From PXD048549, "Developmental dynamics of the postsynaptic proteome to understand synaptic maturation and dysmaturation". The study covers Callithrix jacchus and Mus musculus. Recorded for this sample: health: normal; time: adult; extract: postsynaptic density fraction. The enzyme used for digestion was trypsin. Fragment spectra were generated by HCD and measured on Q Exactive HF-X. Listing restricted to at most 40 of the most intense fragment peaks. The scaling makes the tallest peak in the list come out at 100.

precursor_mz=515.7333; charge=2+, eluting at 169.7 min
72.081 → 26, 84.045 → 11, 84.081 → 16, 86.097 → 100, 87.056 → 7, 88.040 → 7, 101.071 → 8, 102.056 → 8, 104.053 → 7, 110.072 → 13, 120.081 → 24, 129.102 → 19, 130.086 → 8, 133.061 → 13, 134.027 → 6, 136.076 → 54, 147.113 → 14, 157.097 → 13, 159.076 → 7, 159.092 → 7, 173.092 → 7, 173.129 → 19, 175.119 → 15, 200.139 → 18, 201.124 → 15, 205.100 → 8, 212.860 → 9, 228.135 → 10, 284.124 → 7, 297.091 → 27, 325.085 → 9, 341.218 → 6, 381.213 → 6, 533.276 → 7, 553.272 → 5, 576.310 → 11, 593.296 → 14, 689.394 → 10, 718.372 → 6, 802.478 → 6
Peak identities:
ion	m/z
imm K-17	84.081
imm L/I	86.097
imm D	88.040
y1-18	129.102
y1-17	130.086
a1	134.027
imm Y	136.076
y1	147.113
internal PDA	284.124
a2	297.091
b2	325.085
y3	381.213
y5	593.296
Best hit: C[Carboxymethyl]YLPDAYK
How sure: 99%
Close rivals: -
Chemical formula: C47H67N9O15S
Explained intensity: 49%
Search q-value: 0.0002
Measured neutral mass: 1029.452 Da
Order not shown by the fragments: C1-Y2, P4-D5, A6-Y7